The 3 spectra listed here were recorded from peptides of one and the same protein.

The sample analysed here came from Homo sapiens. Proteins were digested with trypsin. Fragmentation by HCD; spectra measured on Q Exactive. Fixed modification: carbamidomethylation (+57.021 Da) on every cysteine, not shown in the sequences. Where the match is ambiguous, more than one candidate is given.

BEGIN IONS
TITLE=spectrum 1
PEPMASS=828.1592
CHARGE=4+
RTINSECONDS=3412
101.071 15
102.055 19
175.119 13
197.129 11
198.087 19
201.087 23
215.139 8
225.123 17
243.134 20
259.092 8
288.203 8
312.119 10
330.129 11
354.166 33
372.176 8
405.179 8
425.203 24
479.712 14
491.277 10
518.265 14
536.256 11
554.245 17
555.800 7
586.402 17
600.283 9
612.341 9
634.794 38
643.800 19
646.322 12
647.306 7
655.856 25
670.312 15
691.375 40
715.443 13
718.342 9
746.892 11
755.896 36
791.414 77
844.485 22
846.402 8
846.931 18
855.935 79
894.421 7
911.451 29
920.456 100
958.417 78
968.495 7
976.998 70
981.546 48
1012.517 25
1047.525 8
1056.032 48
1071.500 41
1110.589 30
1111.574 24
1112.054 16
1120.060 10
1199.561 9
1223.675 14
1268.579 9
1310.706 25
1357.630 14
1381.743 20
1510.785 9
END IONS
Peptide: [Gln->pyro-Glu]-QLEAEKM[Oxidation]ELQSALEEAEASLEHEEGKILR
Chance of being right: 0.99
Identified fragments: [(101.071, "imm. Q"), (102.055, "imm. E"), (175.119, "y1"), (197.129, "a2"), (201.087, "int EA"), (215.139, "int LE-CO"), (225.123, "b2"), (243.134, "int LE"), (259.092, "int EE"), (288.203, "y2"), (312.119, "int EAE-H2O"), (330.129, "int EAE"), (354.166, "b3"), (372.176, "int LEE"), (405.179, "int EKM[Oxidation]"), (425.203, "b4"), (479.712, "b8^2"), (491.277, "y8^2"), (518.265, "int KM[Oxidation]EL"), (536.256, "b9^2"), (554.245, "b5"), (555.800, "y9^2"), (586.402, "y5"), (600.283, "b10^2"), (612.341, "y10^2"), (634.794, "b11-H2O^2"), (643.800, "b11^2"), (655.856, "y11^2"), (670.312, "b12-H2O^2"), (691.375, "y12^2"), (715.443, "y6"), (746.892, "y13-H2O^2"), (755.896, "y13^2"), (791.414, "y14^2"), (844.485, "y7"), (846.931, "y15-H2O^2"), (855.935, "y15^2"), (894.421, "b8-CH4SO"), (911.451, "y16-H2O^2"), (920.456, "y16^2"), (958.417, "b8"), (976.998, "y17^2"), (981.546, "y8"), (1012.517, "y18^2"), (1047.525, "y19-NH3^2"), (1056.032, "y19^2"), (1071.500, "b9"), (1110.589, "y9"), (1120.060, "y20^2"), (1199.561, "b10"), (1223.675, "y10"), (1268.579, "b11-H2O"), (1310.706, "y11"), (1357.630, "b12"), (1381.743, "y12"), (1510.785, "y13")]

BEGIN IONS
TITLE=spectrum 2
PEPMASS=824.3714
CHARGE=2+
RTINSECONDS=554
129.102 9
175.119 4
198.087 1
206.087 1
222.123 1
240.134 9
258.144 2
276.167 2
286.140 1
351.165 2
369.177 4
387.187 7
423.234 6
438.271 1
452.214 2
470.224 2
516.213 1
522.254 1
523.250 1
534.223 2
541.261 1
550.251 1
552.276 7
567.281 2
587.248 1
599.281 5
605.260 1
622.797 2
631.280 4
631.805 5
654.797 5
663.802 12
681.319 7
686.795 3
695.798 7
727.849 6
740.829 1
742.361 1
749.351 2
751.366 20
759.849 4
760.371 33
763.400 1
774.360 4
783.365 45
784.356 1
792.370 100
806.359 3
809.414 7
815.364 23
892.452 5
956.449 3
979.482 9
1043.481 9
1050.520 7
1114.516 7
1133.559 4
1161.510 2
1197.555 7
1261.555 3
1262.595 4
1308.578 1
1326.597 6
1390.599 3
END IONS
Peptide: EKEM[Oxidation]ASM[Oxidation]KEEFTR
Chance of being right: 0.99
Identified fragments: [(175.119, "y1"), (240.134, "b2-H2O"), (258.144, "b2"), (276.167, "y2"), (369.177, "b3-H2O"), (387.187, "b3"), (423.234, "y3"), (470.224, "b4-CH4SO"), (516.213, "b4-H2O"), (534.223, "b4"), (541.261, "b5-CH4SO"), (552.276, "y4"), (587.248, "b5-H2O"), (599.281, "y10-CH4SO^2"), (605.260, "b5"), (631.280, "y10^2"), (663.802, "y11-CH4SO^2"), (681.319, "y5"), (686.795, "b11^2"), (695.798, "y11^2"), (727.849, "y12-CH4SO^2"), (759.849, "y12^2"), (792.370, "precursor-CH4SO^2"), (809.414, "y6"), (815.364, "precursor-H2O^2"), (892.452, "y7-CH4SO"), (956.449, "y7"), (979.482, "y8-CH4SO"), (1043.481, "y8"), (1050.520, "y9-CH4SO"), (1114.516, "y9"), (1161.510, "b10-CH4SO"), (1197.555, "y10-CH4SO"), (1261.555, "y10"), (1308.578, "b11-CH4SO"), (1326.597, "y11-CH4SO"), (1390.599, "y11")]

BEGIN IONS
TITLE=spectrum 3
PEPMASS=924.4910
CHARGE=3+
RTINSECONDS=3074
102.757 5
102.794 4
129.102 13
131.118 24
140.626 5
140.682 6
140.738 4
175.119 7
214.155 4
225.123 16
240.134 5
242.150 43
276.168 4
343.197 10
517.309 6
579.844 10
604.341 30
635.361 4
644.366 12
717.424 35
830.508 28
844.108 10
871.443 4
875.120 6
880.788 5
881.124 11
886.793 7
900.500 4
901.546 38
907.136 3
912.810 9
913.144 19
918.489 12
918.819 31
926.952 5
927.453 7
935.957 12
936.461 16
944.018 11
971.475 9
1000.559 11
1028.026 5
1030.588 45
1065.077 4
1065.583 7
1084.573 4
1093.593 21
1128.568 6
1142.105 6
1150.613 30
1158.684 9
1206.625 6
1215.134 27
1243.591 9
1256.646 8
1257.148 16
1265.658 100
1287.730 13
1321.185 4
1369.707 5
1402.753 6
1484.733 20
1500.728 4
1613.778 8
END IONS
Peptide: LQTENGELSRQLDEKEALISQLTR
Chance of being right: 0.99
Identified fragments: [(175.119, "y1"), (214.155, "a2"), (225.123, "b2-NH3"), (242.150, "b2"), (276.168, "y2"), (343.197, "b3"), (517.309, "y4"), (579.844, "y10^2"), (604.341, "y5"), (635.361, "y11-H2O^2"), (644.366, "y11^2"), (717.424, "y6"), (830.508, "y7"), (844.108, "y22^3"), (871.443, "b15^2"), (886.793, "y23^3"), (900.500, "y15^2"), (901.546, "y8"), (918.489, "precursor-H2O^3"), (918.819, "precursor-NH3^3"), (926.952, "b16-H2O^2"), (927.453, "b16-NH3^2"), (935.957, "b16^2"), (936.461, "b16^2 13C"), (944.018, "y16^2"), (971.475, "b17^2"), (1000.559, "y17^2"), (1028.026, "b18^2"), (1030.588, "y9"), (1065.077, "y18^2"), (1065.583, "y18^2 13C"), (1084.573, "b19^2"), (1093.593, "y19^2"), (1128.568, "b10"), (1142.105, "y20-NH3^2"), (1150.613, "y20^2"), (1158.684, "y10"), (1206.625, "y21-NH3^2"), (1215.134, "y21^2"), (1257.148, "y22-NH3^2"), (1265.658, "y22^2"), (1287.730, "y11"), (1321.185, "y23-NH3^2"), (1369.707, "b12"), (1402.753, "y12"), (1484.733, "b13"), (1613.778, "b14")]

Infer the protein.
Myosin-7 (MYH7, P12883).